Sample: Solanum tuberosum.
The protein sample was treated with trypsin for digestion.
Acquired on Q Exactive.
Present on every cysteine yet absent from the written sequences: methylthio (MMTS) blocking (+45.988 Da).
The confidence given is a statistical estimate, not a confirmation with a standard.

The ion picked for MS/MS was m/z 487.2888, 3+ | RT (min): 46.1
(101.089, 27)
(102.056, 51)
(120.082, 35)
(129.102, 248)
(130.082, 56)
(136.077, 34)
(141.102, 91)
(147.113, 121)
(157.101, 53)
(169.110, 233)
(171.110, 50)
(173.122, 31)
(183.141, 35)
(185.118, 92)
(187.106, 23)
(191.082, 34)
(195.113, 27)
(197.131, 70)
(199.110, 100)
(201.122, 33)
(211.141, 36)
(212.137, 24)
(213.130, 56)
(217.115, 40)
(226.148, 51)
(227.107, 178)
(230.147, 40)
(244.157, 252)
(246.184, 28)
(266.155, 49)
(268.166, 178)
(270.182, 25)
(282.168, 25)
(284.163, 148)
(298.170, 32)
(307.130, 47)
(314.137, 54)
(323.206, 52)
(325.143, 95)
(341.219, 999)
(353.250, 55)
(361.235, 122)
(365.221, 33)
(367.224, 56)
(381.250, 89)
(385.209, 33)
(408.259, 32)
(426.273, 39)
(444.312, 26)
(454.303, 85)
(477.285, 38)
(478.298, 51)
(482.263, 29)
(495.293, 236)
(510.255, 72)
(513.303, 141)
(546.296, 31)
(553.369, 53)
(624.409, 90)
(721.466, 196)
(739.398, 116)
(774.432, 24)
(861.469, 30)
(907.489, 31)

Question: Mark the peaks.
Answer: E immonium at 102.06, y1-H2O at 129.10, y1 at 147.11, y3++ at 171.11, internal-VS at 187.11, internal-PP at 195.11, internal-PV at 197.13, b2-H2O at 212.14, b2 at 230.15, internal-PAV at 268.17, internal-PVS at 284.16, internal-SPE at 314.14, y3-H2O at 323.21, y3 at 341.22, y7++ at 361.24, internal-PAVI at 381.25, internal-TPVS at 385.21, b4-H2O at 408.26, b4 at 426.27, y4 at 454.30, b5-H2O at 495.29, internal-PVSPE at 510.26, b5 at 513.30, y5 at 553.37, y6 at 624.41, y7 at 721.47, b7 at 739.40, b9 at 907.49

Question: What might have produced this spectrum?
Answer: KTPVSPEPAVIPPK [99%]

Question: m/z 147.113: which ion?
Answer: m/z 147.113 is identified as y1, representing the last residue (K), charge 1+.